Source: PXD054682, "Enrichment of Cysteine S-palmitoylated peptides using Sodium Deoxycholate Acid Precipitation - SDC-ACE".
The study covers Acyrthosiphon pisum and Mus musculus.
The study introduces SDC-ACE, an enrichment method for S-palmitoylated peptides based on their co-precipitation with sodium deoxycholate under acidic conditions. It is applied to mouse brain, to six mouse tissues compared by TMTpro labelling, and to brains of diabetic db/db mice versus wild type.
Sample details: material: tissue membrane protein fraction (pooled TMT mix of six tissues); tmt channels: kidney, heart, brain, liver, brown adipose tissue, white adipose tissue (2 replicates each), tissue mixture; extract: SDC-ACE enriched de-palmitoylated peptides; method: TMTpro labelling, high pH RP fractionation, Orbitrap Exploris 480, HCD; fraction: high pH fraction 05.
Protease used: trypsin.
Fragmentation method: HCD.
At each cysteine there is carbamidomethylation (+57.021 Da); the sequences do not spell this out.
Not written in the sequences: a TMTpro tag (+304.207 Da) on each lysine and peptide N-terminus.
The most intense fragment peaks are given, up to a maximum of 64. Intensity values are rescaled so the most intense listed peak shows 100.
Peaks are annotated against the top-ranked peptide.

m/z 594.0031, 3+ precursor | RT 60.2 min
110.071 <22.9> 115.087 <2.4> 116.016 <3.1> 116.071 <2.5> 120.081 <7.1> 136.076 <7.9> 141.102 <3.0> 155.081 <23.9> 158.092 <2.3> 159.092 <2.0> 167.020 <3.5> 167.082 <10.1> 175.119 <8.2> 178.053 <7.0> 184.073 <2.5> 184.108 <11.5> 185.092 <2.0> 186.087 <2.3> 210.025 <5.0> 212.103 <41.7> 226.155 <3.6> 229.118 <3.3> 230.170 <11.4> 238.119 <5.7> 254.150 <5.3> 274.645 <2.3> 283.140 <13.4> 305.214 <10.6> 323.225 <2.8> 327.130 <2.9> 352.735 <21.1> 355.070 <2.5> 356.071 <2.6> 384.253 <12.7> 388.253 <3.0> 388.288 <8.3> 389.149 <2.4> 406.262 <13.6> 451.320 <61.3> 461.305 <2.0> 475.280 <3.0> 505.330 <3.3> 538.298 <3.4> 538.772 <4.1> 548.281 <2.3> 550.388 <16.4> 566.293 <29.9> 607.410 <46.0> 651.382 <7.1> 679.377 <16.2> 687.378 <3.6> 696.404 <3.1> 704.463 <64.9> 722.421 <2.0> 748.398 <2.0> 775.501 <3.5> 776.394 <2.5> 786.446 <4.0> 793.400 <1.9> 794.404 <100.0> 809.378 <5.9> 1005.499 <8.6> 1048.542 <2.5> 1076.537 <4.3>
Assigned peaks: 451.320 is y_1 | 550.388 is y_2 | 607.410 is y_3 | 704.463 is y_4 | 352.735 is y_4++ | 775.501 is y_5 | 388.253 is y_5++ | 406.262 is b_1 | 566.293 is b_2 | 679.377 is b_3 | 794.404 is b_4 | 1005.499 is b_6 | 1076.537 is b_7 | 548.281 is b_2-H2O | 776.394 is b_4-H2O | 538.298 is a_2 | 651.382 is a_3 | 1048.542 is a_7 | 155.081 is internal PG | 158.092 is internal NA-CO | 184.108 is internal PN-CO | 186.087 is internal NA | 212.103 is internal PN | 229.118 is internal LD | 254.150 is internal PGV | 283.140 is internal PNA | 327.130 is internal DPN | 389.149 is internal CLD | 305.214 is tag ion
Best match: TCLDPNAPGVK 0.99
Modified residues: only the fixed ones
Chemical formula: C65[13C]14H132N16[15N]4O23S
Calculated monoisotopic mass: 1778.9846 Da
Cleavages seen: 9 of 10
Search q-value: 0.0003
Stretches of unproven order: P5-N6